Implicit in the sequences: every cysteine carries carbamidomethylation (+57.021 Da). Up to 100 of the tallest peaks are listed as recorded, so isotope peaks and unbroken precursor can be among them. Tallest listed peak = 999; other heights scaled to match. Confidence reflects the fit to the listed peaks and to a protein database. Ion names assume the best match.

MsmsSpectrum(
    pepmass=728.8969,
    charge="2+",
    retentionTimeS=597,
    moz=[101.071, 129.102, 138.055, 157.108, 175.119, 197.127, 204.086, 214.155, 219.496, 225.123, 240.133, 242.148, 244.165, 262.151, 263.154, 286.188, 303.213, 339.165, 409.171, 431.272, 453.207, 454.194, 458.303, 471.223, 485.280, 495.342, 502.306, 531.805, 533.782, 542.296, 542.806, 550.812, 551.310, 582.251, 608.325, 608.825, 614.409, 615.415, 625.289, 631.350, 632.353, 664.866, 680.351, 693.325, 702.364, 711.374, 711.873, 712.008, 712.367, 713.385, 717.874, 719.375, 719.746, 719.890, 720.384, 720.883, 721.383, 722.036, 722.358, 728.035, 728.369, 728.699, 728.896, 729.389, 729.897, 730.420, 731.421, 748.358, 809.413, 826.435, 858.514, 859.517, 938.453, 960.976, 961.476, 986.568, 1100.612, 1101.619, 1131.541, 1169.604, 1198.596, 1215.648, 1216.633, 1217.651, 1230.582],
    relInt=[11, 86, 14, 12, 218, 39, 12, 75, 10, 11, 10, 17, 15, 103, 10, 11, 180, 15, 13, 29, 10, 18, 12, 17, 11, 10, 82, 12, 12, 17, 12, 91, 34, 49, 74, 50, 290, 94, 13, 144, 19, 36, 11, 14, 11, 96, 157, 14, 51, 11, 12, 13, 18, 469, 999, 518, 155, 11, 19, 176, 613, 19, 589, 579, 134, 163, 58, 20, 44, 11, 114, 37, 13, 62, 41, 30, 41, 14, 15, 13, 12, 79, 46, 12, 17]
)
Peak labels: [(175.119, "y1 +R"), (303.213, "y2 +K"), (431.272, "y3 +Q"), (502.306, "y4 +A"), (631.350, "y5 +E"), (858.514, "y7 +KV"), (986.568, "y8 +Q"), (1100.612, "y9 +N"), (550.812, "y9++"), (1215.648, "y10 +D"), (608.325, "y10++"), (664.866, "y11++ +L"), (242.148, "b2 +QL"), (471.223, "b4 +DN"), (826.435, "b7 +QKV"), (157.108, "y1-H2O"), (286.188, "y2-NH3"), (485.280, "y4-NH3"), (713.385, "y6-NH3"), (542.296, "y9-NH3++"), (1198.596, "y10-NH3"), (225.123, "b2-NH3"), (339.165, "b3-H2O"), (453.207, "b4-H2O"), (454.194, "b4-NH3"), (582.251, "b5-NH3"), (809.413, "b7-NH3"), (938.453, "b8-NH3"), (101.071, "a1"), (214.155, "a2"), (719.890, "precursor-H2O++"), (720.384, "precursor-NH3++"), (728.896, "precursor++"), (551.310, "y9++ iso1"), (608.825, "y10++ iso1"), (632.353, "y5 iso1"), (720.883, "precursor-NH3++ iso1"), (721.383, "precursor-NH3++ iso2"), (859.517, "y7 iso1"), (1101.619, "y9 iso1")]
Leading candidate: QLDNQKVEAQKR, 99%
PTMs: none | Molecular formula: C60H105N21O21 | Calculated mass: 1455.7794 Da | Precursor error: -0.1 ppm | Intensity explained: 58% | Cleavages seen: 10 of 11 | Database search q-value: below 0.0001 | Measured neutral mass: 1455.779 Da

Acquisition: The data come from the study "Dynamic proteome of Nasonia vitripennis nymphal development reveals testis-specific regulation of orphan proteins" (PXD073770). The material is from Nasonia vitripennis. Digest: trypsin. The mass spectrometer was Q Exactive HF.